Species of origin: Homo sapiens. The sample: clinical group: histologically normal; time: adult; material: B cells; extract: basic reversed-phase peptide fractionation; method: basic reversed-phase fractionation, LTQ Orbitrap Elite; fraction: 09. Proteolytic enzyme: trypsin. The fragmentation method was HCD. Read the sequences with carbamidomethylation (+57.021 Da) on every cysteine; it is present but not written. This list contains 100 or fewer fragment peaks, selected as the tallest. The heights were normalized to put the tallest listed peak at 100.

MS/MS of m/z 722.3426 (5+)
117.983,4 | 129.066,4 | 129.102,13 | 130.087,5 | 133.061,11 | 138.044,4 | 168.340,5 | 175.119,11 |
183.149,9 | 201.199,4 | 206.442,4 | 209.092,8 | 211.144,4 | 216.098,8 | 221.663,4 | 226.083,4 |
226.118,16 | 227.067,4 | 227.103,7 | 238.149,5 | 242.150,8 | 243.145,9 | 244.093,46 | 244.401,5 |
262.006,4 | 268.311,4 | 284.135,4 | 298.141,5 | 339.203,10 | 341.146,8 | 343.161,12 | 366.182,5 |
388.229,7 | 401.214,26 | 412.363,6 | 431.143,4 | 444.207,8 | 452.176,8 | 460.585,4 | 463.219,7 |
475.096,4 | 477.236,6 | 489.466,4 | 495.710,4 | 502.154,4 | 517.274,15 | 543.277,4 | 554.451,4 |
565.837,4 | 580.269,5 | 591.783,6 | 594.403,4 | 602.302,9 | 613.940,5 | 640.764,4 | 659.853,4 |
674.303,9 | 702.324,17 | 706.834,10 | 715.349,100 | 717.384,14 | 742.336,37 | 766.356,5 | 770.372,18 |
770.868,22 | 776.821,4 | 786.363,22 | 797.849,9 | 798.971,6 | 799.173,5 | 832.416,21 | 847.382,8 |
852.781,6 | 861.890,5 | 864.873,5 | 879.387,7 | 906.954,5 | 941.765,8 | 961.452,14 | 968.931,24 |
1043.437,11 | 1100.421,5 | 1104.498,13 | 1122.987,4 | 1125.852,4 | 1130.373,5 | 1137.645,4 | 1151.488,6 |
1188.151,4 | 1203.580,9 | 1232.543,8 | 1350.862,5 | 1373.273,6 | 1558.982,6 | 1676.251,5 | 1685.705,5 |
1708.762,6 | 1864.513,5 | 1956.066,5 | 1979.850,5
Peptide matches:
1. DQVAEKDPTQHKEDEGEIQPENKEDSIENVR picked at isotope +1 (90%)
PTMs: none
Chemical formula: C148H236N44O61
Calculated monoisotopic mass: 3605.6718 Da
Intensity explained: 50%
Cleavages seen: 12 of 30
Protein match: Shootin-1 (SHTN1, A0MZ66)
Organism: Homo sapiens
Fragment ions:
* 715.35 = y12^2
* 244.09 = b2
* 968.93 = b17^2
* 786.36 = b7
* 770.87 = y13-NH3^2
* 832.42 = y7
* 770.37 = y13-H2O^2
* 226.12 = internal QP
* 517.27 = y4
* 717.38 = y6
* 961.45 = y8
* 343.16 = b3
* 175.12 = y1
* 706.83 = y12-NH3^2
* 339.20 = internal IQP
* 602.30 = y10^2
* 243.15 = internal NK
* 341.15 = internal PEN
* 1232.54 = b11-NH3
* 242.15 = internal IQ
* 209.09 = internal PE-H2O
* 444.21 = internal AEKD
* 216.10 = a2
* 388.23 = y3
* 227.10 = internal PE
* 477.24 = y12^3
* 431.14 = internal EDEG
* 227.07 = b2-NH3
* 226.08 = b2-H2O